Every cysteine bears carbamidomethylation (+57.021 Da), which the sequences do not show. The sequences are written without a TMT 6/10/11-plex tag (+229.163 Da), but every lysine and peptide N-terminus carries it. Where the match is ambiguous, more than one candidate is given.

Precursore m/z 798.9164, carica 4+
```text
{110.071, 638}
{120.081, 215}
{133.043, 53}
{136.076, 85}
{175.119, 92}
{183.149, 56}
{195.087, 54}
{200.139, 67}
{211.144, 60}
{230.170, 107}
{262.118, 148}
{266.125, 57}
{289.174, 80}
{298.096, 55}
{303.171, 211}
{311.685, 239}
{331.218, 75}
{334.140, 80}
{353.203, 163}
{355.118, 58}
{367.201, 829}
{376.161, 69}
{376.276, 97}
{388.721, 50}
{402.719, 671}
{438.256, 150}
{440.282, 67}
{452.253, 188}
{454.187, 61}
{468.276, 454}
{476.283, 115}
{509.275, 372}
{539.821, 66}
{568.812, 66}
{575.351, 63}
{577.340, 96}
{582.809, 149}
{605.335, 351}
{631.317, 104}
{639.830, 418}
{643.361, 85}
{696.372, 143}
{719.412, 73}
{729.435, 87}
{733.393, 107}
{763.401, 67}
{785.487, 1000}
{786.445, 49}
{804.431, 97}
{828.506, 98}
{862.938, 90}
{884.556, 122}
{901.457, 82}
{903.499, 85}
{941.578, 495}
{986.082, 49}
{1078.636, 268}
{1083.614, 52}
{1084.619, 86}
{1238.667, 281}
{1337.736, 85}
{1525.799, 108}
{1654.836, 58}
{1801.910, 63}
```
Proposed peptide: THHQAVNFNIFEGMVCHGVPLVTISR
Certainty: confident
Formula: C139[13C]4H223N40[15N]O38S2; Calculated monoisotopic mass: 3191.6324 Da; Explained intensity: 85%; Cleavages seen: 22 of 25; Protein: Dihydropyrimidinase (Dpys, Q9EQF5); Taxon: Mus musculus; Precursor neutral mass: 3191.636 Da
Fragment annotation:
```text
{110.071, 638} [H immonium]
{120.081, 215} [F immonium]
{133.043, 53} [C(cam) immonium]
{136.076, 85} [?]
{175.119, 92} [y1]
{183.149, 56} [int(PL-CO)]
{195.087, 54} [int(HG)]
{200.139, 67} [?]
{211.144, 60} [int(PL)]
{230.170, 107} [tag ion]
{262.118, 148} [int(NF)]
{266.125, 57} [int(HQ)]
{289.174, 80} [?]
{298.096, 55} [int(CH)]
{303.171, 211} [b3^2]
{311.685, 239} [?]
{331.218, 75} [b1]
{334.140, 80} [int(FEG)]
{353.203, 163} [?]
{355.118, 58} [int(CHG)]
{367.201, 829} [b4^2]
{376.161, 69} [int(NFN)]
{376.276, 97} [?]
{388.721, 50} [?]
{402.719, 671} [b5^2]
{438.256, 150} [?]
{440.282, 67} [a2]
{452.253, 188} [b6^2]
{454.187, 61} [int(VCHG)]
{468.276, 454} [b2]
{476.283, 115} [y4]
{509.275, 372} [b7^2]
{539.821, 66} [y10^2]
{568.812, 66} [?]
{575.351, 63} [y5]
{577.340, 96} [a3]
{582.809, 149} [b8^2]
{605.335, 351} [b3]
{631.317, 104} [b9-NH3^2]
{639.830, 418} [b9^2]
{643.361, 85} [?]
{696.372, 143} [b10^2]
{719.412, 73} [?]
{729.435, 87} [?]
{733.393, 107} [b4]
{763.401, 67} [y14^2]
{785.487, 1000} [y7]
{786.445, 49} [?]
{804.431, 97} [b5]
{828.506, 98} [?]
{862.938, 90} [b13^2]
{884.556, 122} [y8]
{901.457, 82} [y16^2]
{903.499, 85} [b6]
{941.578, 495} [y9]
{986.082, 49} [?]
{1078.636, 268} [y10]
{1083.614, 52} [?]
{1084.619, 86} [?]
{1238.667, 281} [y11]
{1337.736, 85} [y12]
{1525.799, 108} [y14]
{1654.836, 58} [y15]
{1801.910, 63} [y16]
```
Apparently also in the isolation window: TLLGDVPVVADPTVPNVTVTR (3+, m/z 798.13): b5 729.44, y7 786.45, b6 828.51, y10 1083.61

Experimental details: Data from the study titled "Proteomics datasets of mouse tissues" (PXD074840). Sample source (organism): Mus musculus. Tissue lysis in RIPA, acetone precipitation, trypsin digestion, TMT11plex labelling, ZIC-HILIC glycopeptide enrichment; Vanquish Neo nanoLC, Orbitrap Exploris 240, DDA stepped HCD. The protease used was trypsin. These are HCD spectra acquired on Orbitrap Exploris 240.